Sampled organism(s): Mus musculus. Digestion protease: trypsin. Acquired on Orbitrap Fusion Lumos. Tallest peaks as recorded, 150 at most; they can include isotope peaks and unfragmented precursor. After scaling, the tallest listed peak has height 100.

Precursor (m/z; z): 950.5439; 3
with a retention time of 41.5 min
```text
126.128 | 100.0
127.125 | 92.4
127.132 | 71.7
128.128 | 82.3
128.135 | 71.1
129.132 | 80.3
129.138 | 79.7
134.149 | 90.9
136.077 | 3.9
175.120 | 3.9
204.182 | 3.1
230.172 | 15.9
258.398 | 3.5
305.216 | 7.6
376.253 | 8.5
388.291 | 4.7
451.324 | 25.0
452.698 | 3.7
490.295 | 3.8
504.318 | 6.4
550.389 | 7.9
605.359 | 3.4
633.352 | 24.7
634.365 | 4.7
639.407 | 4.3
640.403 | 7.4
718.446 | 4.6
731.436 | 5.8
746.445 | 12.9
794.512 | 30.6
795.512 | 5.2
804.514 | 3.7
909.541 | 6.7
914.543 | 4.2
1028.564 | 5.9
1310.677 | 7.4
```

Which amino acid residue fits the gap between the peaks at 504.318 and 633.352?
A residue mass of 129.043, that of glutamate (E), matches the observed gap of 129.034.

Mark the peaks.
y1 (451.324), y2 (550.389), y4 (794.512), y5 (909.541), b1 (376.253), b2 (504.318), b3 (633.352), b4 (746.445), b6 (914.543), b8++ (731.436), b14++ (1028.564), a3 (605.359), a4 (718.446), cleaved tag (305.216), reporter ion (126.128), reporter ion (127.125), reporter ion (127.132), reporter ion (128.128), reporter ion (128.135), reporter ion (129.132), reporter ion (129.138), reporter ion (134.149), y4 isotope (795.512)

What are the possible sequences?
(tmtpro)-AQELPAK(tmtpro)DFSGTSDPFVK(tmtpro)
Est. probability: 90%

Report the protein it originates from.
Synaptotagmin-7 (Syt7, Q9R0N7), residues 159 to 176.

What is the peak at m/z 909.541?
m/z 909.541: y5, the last 5 residues (DPFVK), charge 1+.

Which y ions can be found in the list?
y1, y2, y4 and y5.

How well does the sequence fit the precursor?
A theoretical m/z of 950.5337 puts the error at +10.7 ppm.